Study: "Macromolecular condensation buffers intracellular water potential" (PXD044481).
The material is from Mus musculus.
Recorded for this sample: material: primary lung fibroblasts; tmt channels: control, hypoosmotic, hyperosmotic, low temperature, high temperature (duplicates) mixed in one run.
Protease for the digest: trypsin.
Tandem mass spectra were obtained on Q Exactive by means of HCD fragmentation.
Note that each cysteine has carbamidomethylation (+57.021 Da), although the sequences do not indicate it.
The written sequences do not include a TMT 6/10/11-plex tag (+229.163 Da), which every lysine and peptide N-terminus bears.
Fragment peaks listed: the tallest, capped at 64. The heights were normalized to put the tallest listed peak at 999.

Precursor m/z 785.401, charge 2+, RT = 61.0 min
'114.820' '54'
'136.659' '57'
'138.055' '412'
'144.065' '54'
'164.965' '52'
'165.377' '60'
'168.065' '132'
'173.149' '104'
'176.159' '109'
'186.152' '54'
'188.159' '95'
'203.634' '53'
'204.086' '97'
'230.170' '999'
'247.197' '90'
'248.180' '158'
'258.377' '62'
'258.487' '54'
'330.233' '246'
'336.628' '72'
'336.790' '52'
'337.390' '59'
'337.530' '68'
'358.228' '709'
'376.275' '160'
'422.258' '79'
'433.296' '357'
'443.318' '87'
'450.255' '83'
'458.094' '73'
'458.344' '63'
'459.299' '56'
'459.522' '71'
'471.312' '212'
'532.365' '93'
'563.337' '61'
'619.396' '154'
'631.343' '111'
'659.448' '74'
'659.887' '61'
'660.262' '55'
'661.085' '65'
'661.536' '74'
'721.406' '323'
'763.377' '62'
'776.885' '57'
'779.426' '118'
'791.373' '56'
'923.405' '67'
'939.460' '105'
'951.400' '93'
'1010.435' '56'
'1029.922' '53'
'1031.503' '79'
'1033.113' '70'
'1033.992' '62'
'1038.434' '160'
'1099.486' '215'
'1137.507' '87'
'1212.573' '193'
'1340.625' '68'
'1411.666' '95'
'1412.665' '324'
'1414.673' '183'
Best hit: QICCCSVGK (tentative); alternatively QLCCCSVGK (doubtful)
These differ only by I and L, which have the same mass.
Ions assigned (top candidate): y1+ (376.28) | y2+ (433.30) | y3+ (532.37) | y4+ (619.40) | y5+ (779.43) | y6+ (939.46) | y7+ (1099.49) | y8+ (1212.57) | b1+ (358.23) | b2+ (471.31) | b3+ (631.34) | b4+ (791.37) | b5+ (951.40) | b6+ (1038.43) | b7+ (1137.51) | a1+ (330.23) | a2+ (443.32) | a4+ (763.38) | a5+ (923.41) | a6+ (1010.44) | precursor-NH3++ (776.89) | whole tag (230.17)